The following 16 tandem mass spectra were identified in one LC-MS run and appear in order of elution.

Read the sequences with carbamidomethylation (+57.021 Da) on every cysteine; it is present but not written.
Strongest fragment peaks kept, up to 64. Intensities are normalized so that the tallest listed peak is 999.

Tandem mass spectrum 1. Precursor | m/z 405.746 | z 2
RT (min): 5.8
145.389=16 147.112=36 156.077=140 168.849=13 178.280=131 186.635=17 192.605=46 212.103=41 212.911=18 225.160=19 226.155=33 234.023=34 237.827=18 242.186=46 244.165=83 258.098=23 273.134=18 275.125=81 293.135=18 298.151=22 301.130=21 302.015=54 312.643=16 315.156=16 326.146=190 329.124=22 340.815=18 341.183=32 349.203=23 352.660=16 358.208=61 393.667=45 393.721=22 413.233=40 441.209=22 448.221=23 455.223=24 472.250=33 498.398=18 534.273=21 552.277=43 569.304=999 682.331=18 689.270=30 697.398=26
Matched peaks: y1 (147.11); y2 (244.17); y3 (358.21); y4 (472.25); y5 (569.30); y6 (697.40); y6++ (349.20); b2 (242.19); y2-H2O (226.16); y3-NH3 (341.18); y4-NH3 (455.22); y5-NH3 (552.28); b2-NH3 (225.16); internal PN (212.10); internal PNN (326.15)
Call: IKPNNPK (0.99)
Modifications: none | Calculated mass: 809.4759 Da | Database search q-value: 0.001

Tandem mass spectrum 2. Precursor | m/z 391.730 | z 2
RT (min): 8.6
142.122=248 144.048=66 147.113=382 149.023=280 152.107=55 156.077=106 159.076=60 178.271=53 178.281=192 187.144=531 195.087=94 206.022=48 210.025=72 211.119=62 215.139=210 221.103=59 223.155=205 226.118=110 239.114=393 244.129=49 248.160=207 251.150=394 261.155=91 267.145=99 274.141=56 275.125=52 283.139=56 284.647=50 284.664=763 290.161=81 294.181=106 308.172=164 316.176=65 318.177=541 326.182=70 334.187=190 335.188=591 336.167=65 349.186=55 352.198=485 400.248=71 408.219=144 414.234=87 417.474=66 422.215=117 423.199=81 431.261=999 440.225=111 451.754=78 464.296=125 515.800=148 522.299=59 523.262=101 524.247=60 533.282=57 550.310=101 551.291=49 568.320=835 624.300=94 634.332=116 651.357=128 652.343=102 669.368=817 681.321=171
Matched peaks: y1 (147.11); y2 (261.16); y3 (318.18); y4 (431.26); y5 (568.32); y5++ (284.66); y6 (669.37); y6++ (335.19); b2 (215.14); b3 (352.20); b5 (522.30); y2-NH3 (244.13); y4-NH3 (414.23); y5-NH3 (551.29); y6-H2O (651.36); y6-NH3 (652.34); y6-H2O++ (326.18); b3-H2O (334.19); a2 (187.14); internal TH-CO (211.12); internal TH-H2O (221.10); internal HL-CO (223.16); internal TH (239.11); internal HL (251.15); internal HLG (308.17); internal HLGN (422.22)
Call: ITHLGNK (0.99)
Modifications: none | Calculated mass: 781.4446 Da | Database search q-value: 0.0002

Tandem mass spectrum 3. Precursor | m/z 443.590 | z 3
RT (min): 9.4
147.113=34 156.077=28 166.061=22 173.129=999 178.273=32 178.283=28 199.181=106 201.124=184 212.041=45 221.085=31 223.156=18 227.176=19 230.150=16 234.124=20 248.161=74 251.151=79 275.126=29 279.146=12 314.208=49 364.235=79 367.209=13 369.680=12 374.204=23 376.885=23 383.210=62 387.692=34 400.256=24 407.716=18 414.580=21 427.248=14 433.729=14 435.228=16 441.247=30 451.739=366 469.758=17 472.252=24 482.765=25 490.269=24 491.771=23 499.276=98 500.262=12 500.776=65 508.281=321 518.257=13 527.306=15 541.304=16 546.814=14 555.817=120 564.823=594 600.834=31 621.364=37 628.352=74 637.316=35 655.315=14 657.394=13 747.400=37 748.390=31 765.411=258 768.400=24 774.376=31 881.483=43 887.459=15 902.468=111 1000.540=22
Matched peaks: y1 (147.11); y2 (248.16); y4 (472.25); y5 (628.35); y6 (765.41); y6++ (383.21); y7 (902.47); y7++ (451.74); y8++ (508.28); y9++ (564.82); y9+++ (376.89); y10++ (621.36); y10+++ (414.58); b2 (201.12); b3 (314.21); b9++ (541.30); y2-H2O (230.15); y3-H2O (367.21); y6-H2O (747.40); y6-NH3 (748.39); y6-H2O++ (374.20); y8-H2O++ (499.28); y9-H2O++ (555.82); a2 (173.13); internal LI-CO (199.18); internal IH-CO (223.16); internal LI (227.18); internal IH (251.15); internal HH (275.13); internal IIH (364.24); internal HHRS (518.26)
Call: SLIIHHRSHTK (0.99)
Modifications: none | Calculated mass: 1327.7473 Da | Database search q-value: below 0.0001

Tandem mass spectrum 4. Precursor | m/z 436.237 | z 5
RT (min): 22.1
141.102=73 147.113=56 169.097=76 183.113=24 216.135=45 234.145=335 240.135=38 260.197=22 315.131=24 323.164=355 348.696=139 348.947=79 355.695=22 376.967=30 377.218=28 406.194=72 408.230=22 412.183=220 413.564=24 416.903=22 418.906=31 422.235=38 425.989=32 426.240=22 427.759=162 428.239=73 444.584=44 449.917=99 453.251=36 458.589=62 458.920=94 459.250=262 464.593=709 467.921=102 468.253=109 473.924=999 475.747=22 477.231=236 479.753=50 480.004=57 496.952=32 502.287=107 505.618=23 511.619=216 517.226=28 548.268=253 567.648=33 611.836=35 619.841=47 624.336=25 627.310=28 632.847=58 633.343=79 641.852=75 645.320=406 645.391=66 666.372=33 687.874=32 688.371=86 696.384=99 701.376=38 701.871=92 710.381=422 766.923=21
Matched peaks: y1 (147.11); y2 (234.15); y4 (406.19); y5 (477.23); y6 (548.27); y7 (645.32); y7++ (323.16); b11++ (641.85); b11+++ (428.24); b12++ (710.38); b12+++ (473.92); b13++ (766.92); b13+++ (511.62); b15+++ (567.65); y2-H2O (216.14); y7-H2O (627.31); b5-H2O (666.37); b11-H2O++ (632.85); b11-NH3++ (633.34); b12-H2O++ (701.38); b12-NH3++ (701.87); internal PA-CO (141.10); internal PA (169.10); internal PAA (240.14); internal AAGD (315.13); internal PAAGD (412.18)
Call: ERLREAQRAATHIPAAGDSK (0.90)
Modifications: none | Calculated mass: 2176.1461 Da | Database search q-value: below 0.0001

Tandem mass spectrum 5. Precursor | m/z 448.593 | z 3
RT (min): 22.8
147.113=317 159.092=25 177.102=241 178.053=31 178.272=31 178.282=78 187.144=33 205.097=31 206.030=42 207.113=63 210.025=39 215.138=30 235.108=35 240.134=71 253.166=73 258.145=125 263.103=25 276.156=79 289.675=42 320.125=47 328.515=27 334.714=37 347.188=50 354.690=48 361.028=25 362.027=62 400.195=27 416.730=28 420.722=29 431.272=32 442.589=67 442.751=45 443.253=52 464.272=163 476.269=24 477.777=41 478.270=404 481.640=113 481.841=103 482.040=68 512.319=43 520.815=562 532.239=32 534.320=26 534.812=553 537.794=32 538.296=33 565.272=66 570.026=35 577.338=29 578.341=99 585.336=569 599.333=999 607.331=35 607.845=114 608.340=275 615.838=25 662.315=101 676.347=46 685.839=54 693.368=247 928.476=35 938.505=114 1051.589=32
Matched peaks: y1 (147.11); y2 (276.16); y6 (676.35); y7++ (416.73); y9++ (537.79); y10++ (615.84); b4 (512.32); b5++ (334.71); b7++ (442.75); b8++ (478.27); b9++ (534.81); b10++ (599.33); y2-H2O (258.15); y4-NH3 (443.25); y10-NH3++ (607.33); b2-NH3 (253.17); b8-NH3 (938.51); b9-NH3 (1051.59); prec-H2O+++ (442.59); y9++ iso1 (538.30)
Call: LRIERESALEK (0.99)
Modifications: none | Calculated mass: 1342.7569 Da | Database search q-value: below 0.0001

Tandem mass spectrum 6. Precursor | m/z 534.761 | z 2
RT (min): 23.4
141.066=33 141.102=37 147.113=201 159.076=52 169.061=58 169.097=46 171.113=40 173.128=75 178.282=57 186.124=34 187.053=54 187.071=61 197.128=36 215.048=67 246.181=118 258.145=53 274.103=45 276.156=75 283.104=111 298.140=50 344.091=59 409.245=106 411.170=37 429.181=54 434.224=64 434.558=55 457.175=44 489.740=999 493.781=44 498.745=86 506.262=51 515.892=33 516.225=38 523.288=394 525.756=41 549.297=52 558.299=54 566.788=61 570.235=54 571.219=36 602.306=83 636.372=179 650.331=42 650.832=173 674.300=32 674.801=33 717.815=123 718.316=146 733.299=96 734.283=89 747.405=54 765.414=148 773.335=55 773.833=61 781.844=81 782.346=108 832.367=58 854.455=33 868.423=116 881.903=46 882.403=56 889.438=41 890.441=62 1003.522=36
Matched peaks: y1 (147.11); y2 (246.18); y3 (409.25); y7 (868.42); prec-H2O++ (525.76)
Call: AECNKGYVK (0.90)
Modifications: only the fixed ones | Calculated mass: 1067.5070 Da | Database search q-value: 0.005

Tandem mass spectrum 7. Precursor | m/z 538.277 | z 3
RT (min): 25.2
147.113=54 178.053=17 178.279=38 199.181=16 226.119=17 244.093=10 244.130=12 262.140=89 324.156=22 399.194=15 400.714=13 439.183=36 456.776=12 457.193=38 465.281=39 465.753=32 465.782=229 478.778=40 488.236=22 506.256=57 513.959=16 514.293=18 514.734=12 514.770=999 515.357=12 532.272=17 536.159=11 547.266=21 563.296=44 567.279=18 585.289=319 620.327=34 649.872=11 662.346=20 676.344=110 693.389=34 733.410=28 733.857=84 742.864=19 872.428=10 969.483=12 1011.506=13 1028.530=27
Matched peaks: y1 (147.11); y2 (262.14); y4 (488.24); y5 (585.29); b5 (547.27); b7++ (400.71); b9 (1028.53); b9++ (514.77); b10++ (563.30); b12++ (676.34); b13++ (733.86); y2-H2O (244.13); y5-H2O (567.28); b9-NH3 (1011.51); b9-NH3++ (506.26); prec-H2O+++ (532.27); internal PPE (324.16); internal DPPE (439.18)
Call: RASTMPRLDPPEDK (0.99)
Modifications: none | Calculated mass: 1611.8039 Da | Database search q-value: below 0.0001

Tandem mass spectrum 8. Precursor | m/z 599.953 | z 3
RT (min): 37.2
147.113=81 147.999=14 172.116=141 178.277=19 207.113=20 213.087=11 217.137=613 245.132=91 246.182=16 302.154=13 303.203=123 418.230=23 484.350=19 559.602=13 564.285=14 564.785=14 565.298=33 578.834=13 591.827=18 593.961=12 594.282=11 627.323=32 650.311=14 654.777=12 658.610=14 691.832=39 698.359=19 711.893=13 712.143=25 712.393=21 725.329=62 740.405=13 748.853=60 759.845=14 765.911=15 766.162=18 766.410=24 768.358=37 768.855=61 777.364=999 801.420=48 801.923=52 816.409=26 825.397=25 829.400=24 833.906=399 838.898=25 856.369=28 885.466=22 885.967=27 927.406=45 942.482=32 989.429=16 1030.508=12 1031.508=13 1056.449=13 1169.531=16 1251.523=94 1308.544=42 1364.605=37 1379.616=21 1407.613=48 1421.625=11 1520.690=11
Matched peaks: y1 (147.11); y2 (246.18); y3 (303.20); y4 (418.23); y5 (565.30); y6 (725.33); y7 (856.37); y8 (927.41); y9 (1056.45); y10 (1169.53); y12++ (691.83); y13++ (748.85); y14++ (777.36); y15++ (833.91); b2 (245.13); b3 (302.15); b9 (942.48); y14-H2O++ (768.36); y14-NH3++ (768.86); y15-NH3++ (825.40); a2 (217.14); prec-NH3+++ (594.28)
Call: MLGNGRLEAMCFDGVK (0.99)
Modifications: only the fixed ones | Calculated mass: 1796.8372 Da | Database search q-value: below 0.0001

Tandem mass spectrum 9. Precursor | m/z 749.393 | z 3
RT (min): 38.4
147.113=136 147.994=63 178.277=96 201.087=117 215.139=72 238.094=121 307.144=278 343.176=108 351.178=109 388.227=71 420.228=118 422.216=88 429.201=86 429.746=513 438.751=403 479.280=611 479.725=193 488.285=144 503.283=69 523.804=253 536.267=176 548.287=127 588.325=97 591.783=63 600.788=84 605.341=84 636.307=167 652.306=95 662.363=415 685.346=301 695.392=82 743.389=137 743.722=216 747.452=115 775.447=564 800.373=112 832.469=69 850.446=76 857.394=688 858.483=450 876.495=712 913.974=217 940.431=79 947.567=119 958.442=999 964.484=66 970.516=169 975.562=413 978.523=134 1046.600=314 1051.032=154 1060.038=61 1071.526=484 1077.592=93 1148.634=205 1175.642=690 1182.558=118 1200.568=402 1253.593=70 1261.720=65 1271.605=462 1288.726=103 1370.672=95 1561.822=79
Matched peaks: y1 (147.11); y2 (307.14); y3 (420.23); y4 (548.29); y5 (685.35); y5++ (343.18); y6 (800.37); y7 (857.39); y7++ (429.20); y8 (958.44); y8++ (479.73); y9 (1071.53); y9++ (536.27); y10 (1200.57); y10++ (600.79); y11 (1271.61); y11++ (636.31); y12 (1370.67); b5 (605.34); b6 (662.36); b7 (775.45); b7++ (388.23); b8 (876.50); b8++ (438.75); b9 (975.56); b9++ (488.29); b10 (1046.60); b10++ (523.80); b11 (1175.64); b11++ (588.33); b12 (1288.73); b13++ (695.39); b15 (1561.82); b17++ (913.97); b18++ (970.52); y8-H2O (940.43); y10-H2O (1182.56); y10-H2O++ (591.78); y11-H2O (1253.59); b8-H2O (858.48); b8-H2O++ (429.75); b9-H2O++ (479.28); a7 (747.45); a9 (947.57); prec-H2O+++ (743.39); prec-NH3+++ (743.72); internal AE (201.09); internal IT (215.14)
Call: RLATYGITVAELTGDHQLCK (0.99)
Modifications: only the fixed ones | Calculated mass: 2245.1525 Da | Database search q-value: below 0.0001

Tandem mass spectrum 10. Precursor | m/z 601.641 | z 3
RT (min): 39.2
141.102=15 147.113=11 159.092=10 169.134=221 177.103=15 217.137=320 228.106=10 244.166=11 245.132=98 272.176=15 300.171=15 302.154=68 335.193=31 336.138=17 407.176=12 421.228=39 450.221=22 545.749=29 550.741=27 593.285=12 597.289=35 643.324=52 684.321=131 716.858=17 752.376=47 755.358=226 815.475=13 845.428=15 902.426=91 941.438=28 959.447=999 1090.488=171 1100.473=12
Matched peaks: y1 (147.11); y2 (244.17); y12++ (643.32); y13++ (716.86); y14++ (752.38); b2 (300.17); a2 (272.18); immonium W (159.09)
Call: LWAFPSDSSRDLPSPK (0.90)
Modifications: none | Calculated mass: 1801.8999 Da | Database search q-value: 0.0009
Another precursor seems to contribute: LMGFASFDSTK/2 at m/z 602.29, with b2 (245.13); b3 (302.15); y3 (335.19); y4 (450.22); y5 (597.29); y6 (684.32); y7 (755.36); y8 (902.43); y9 (959.45); y10 (1090.49)

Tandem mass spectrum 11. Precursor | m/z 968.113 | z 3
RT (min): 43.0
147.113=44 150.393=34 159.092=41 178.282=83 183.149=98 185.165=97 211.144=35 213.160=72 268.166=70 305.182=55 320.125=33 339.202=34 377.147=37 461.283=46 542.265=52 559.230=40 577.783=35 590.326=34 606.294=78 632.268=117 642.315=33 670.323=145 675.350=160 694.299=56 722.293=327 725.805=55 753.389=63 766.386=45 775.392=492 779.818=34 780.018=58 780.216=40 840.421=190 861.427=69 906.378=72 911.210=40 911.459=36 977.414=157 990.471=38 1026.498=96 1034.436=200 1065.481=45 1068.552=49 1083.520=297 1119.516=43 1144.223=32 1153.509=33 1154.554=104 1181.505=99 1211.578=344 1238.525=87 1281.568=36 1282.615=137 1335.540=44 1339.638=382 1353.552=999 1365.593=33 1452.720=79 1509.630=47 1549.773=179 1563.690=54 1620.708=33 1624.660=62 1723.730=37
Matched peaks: y1 (147.11); y3 (305.18); y4 (461.28); y5 (590.33); y6 (753.39); y7 (840.42); y8 (1026.50); y9 (1083.52); y9++ (542.27); y10 (1154.55); y10++ (577.78); y11 (1211.58); y11++ (606.29); y12 (1282.62); y13 (1339.64); y13++ (670.32); y14 (1452.72); y15 (1549.77); y15++ (775.39); b4 (559.23); b5 (722.29); b7 (906.38); b8 (977.41); b9 (1034.44); b10 (1181.51); b11 (1238.53); b12 (1353.55); b13++ (725.81); b14 (1563.69); b15 (1620.71); y15-H2O++ (766.39); y20-NH3++ (990.47); b12-H2O (1335.54); a5 (694.30); a10 (1153.51); internal PL-CO (183.15); internal PL (211.14); internal PLG (268.17); internal FGD (320.13); internal PLGA (339.20); internal GFGD (377.15); immonium W (159.09)
Call: [Acetyl]-MDRNYPSAGFGDPLGAGAGWSYERSAK (0.99)
Modifications: acetylation on the N-terminus | Calculated mass: 2901.3140 Da | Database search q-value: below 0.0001
Another precursor seems to contribute: VIVDGSDMEEWPCIASK/2 at m/z 968.45, with b2 (213.16); y6 (675.35); y7 (861.43); y9 (1119.52); y13 (1509.63); y14 (1624.66); y15 (1723.73)

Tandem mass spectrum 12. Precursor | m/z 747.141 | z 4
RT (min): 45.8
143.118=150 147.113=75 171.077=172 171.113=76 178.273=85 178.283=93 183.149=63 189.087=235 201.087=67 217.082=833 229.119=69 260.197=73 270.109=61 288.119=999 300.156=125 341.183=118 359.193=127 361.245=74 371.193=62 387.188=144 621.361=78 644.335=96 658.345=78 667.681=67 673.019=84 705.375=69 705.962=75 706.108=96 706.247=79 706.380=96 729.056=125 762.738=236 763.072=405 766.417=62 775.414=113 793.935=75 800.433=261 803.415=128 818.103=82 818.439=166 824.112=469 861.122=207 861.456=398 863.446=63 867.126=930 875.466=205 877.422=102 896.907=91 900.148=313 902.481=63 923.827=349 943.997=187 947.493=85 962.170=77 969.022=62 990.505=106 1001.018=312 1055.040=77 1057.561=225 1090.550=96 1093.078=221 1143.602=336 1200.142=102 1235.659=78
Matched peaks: y1 (147.11); y2 (260.20); y3 (361.25); y5 (621.36); y10 (1090.55); y14++ (793.94); y15++ (875.47); y16++ (944.00); y17++ (1001.02); y17+++ (667.68); y18++ (1057.56); y18+++ (705.38); y19++ (1093.08); y19+++ (729.06); y20++ (1143.60); y20+++ (762.74); y21++ (1200.14); y21+++ (800.43); y22++ (1235.66); y22+++ (824.11); y23+++ (867.13); y24+++ (900.15); y25+++ (923.83); y26+++ (962.17); b2 (217.08); b3 (288.12); b4 (387.19); b3-H2O (270.11); a2 (189.09); a4 (359.19); internal AV-CO (143.12); internal AV (171.11); internal EA (201.09); internal VE (229.12); internal AVE (300.16); internal AVEA (371.19); y20+++ iso1 (763.07)
Call: TDAVEALTALNHYQIRVPNGSNPYTLK (0.99)
Modifications: none | Calculated mass: 2984.5356 Da | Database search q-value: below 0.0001

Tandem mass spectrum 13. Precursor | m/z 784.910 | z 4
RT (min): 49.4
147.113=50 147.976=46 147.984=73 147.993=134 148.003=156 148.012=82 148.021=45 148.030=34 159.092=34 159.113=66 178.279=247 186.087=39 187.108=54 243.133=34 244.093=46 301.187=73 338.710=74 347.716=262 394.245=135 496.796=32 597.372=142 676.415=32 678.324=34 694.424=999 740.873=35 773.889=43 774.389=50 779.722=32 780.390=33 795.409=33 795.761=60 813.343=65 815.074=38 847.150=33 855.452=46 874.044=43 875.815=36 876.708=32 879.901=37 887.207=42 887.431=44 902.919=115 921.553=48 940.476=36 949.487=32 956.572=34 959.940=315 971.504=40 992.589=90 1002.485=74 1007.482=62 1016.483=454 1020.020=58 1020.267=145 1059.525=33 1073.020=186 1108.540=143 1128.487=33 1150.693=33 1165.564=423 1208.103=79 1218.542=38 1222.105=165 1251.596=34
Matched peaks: y1 (147.11); y3 (301.19); y6 (597.37); y7 (694.42); y7++ (347.72); y9 (921.55); y10 (992.59); y10++ (496.80); b2 (187.11); b11 (1218.54); b16++ (902.92); b17++ (959.94); b18++ (1016.48); b19++ (1073.02); b20++ (1108.54); b21++ (1165.56); b22++ (1222.11); b22+++ (815.07); b18-H2O++ (1007.48); a2 (159.11); internal AN (186.09); internal DQ (244.09); internal PPAK (394.25)
Call: SVMSGDQLREDRMALDNLLANLPPAKPGK (0.90)
Modifications: none | Calculated mass: 3135.6169 Da | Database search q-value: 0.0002

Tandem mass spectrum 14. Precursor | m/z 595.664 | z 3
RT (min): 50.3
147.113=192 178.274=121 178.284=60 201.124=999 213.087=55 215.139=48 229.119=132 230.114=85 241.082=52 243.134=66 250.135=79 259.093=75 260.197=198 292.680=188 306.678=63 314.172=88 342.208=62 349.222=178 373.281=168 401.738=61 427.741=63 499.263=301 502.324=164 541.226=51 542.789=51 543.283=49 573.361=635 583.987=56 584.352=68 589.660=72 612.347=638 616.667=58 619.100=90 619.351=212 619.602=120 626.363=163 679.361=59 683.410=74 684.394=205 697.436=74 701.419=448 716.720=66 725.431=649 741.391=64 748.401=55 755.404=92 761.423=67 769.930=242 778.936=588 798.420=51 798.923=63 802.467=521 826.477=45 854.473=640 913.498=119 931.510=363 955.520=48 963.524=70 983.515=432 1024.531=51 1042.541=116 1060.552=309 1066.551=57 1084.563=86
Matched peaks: y1 (147.11); y2 (260.20); y3 (373.28); y4 (502.32); y5 (573.36); y6 (701.42); y7 (802.47); y7++ (401.74); y8 (931.51); y9 (1060.55); y13++ (778.94); b2 (229.12); b4 (499.26); b4++ (250.14); b5 (612.35); b5++ (306.68); b6 (725.43); b7 (854.47); b7++ (427.74); b8 (983.52); b9 (1084.56); b9++ (542.79); y6-H2O (683.41); y6-NH3 (684.39); y6-H2O++ (342.21); y8-H2O (913.50); y9-H2O (1042.54); y13-H2O++ (769.93); y14-H2O++ (826.48); b9-H2O (1066.55); a2 (201.12); a5 (584.35); a6 (697.44); a8 (955.52); prec-H2O+++ (589.66); internal LE-CO (215.14); internal TQ (230.11); internal EE-H2O (241.08); internal LE (243.13); internal EE (259.09); internal AEL (314.17)
Call: DINRLLEETQAELLK (0.99)
Modifications: none | Calculated mass: 1783.9680 Da | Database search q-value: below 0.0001

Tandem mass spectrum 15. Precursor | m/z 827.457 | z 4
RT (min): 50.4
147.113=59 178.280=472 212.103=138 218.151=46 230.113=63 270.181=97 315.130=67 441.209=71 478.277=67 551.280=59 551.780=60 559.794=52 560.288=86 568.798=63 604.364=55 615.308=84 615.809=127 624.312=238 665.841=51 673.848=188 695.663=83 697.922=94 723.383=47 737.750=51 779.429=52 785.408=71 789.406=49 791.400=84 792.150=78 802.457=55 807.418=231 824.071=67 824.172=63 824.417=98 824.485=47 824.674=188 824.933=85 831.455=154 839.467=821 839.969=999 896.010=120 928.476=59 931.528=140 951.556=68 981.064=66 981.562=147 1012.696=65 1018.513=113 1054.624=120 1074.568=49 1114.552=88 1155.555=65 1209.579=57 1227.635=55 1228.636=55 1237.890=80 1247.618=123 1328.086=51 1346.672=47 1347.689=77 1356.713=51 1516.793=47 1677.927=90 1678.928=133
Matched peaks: y1 (147.11); y2 (218.15); y6 (604.36); y10 (1054.62); y16 (1677.93); y16++ (839.47); y17++ (896.01); y18++ (931.53); y19++ (981.06); b4 (478.28); b7 (807.42); b9 (1018.51); b10++ (560.29); b11 (1247.62); b11++ (624.31); b12++ (673.85); b13++ (723.38); b14 (1516.79); b7-H2O (789.41); b10-H2O++ (551.28); b11-H2O++ (615.31); internal PN (212.10); internal TQ (230.11); internal VVA (270.18); internal PNTQ (441.21); b10-H2O++ iso1 (551.78); b11-H2O++ iso1 (615.81); y16++ iso1 (839.97); y19++ iso1 (981.56); y16 iso1 (1678.93)
Call: IINHPTMPNTQVVAIPNNANIHSIITALTAK (0.90)
Modifications: none | Calculated mass: 3305.7918 Da | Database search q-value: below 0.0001

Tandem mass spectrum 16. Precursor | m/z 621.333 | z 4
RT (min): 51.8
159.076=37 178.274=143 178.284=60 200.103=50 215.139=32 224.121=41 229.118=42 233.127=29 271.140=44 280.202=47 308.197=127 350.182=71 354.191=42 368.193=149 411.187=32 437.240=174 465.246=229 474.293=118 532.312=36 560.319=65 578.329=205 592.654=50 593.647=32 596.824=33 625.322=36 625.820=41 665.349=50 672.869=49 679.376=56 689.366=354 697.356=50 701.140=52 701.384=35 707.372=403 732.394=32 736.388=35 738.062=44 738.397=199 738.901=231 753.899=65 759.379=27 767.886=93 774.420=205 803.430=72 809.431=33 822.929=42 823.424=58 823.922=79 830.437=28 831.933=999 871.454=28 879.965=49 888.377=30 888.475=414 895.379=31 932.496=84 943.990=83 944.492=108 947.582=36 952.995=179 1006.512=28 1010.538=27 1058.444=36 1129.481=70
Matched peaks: y7 (947.58); y7++ (474.29); y10++ (689.37); y11++ (738.90); y12++ (774.42); y13++ (831.93); y14++ (888.48); y14+++ (592.65); y15++ (953.00); y18+++ (738.06); b2 (200.10); b3 (271.14); b4 (368.19); b5 (465.25); b6 (578.33); b7 (707.37); b10 (1006.51); b18+++ (697.36); y13-H2O++ (822.93); y13-NH3++ (823.42); y14-NH3++ (879.97); y15-H2O++ (943.99); y15-NH3++ (944.49); b4-H2O (350.18); b6-H2O (560.32); b8-NH3 (803.43); a7 (679.38); internal LD (229.12); internal PPI (308.20); internal PPIE (437.24); internal PPIELD (665.35); y13-NH3++ iso1 (823.92)
Call: QAAPPIELDAVWEDIRERFVK (0.99)
Modifications: none | Calculated mass: 2481.3016 Da | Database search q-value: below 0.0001

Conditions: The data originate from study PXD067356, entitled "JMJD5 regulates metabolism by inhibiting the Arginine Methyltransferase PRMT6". Species in the dataset: Homo sapiens and Mus musculus. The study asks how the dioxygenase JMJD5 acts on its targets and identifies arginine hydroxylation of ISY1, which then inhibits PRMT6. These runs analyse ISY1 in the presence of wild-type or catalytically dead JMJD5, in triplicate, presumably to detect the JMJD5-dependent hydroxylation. Digested with trypsin. Instrument and fragmentation method: Orbitrap Fusion Lumos, HCD.